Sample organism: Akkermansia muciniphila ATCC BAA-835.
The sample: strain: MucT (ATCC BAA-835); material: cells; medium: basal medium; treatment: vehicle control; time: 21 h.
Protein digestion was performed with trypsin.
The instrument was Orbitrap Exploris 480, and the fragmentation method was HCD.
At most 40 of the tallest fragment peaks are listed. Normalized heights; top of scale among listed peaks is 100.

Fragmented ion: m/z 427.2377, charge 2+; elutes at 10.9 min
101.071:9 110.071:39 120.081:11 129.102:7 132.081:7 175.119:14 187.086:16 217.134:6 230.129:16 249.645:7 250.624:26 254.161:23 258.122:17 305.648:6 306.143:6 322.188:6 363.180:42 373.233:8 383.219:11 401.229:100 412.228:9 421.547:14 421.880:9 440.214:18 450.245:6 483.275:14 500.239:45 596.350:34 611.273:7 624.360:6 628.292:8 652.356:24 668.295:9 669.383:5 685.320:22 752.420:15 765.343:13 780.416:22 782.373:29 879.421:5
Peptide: AWLAHQK
Reliability: probable
Modifications: none; Molecular formula: C40H60N12O9; Theoretical neutral mass: 852.4606 Da; Bonds covered: 3 of 6; Precursor neutral mass: 852.461 Da
Marked peaks: [(110.07, "Imm-H"), (596.35, "y5"), (258.12, "b2"), (230.13, "a2"), (483.28, "y4"), (101.07, "Imm-Q"), (412.23, "y3"), (129.10, "y1-H2O")]
Apparently also in the isolation window: RPFPPGQHGMR (3+), giving y1 175.12, b2 254.16, y3 363.18, b3 401.23, y4 500.24, b6 652.36, y6 685.32, b7 780.42, y7 782.37, y8 879.42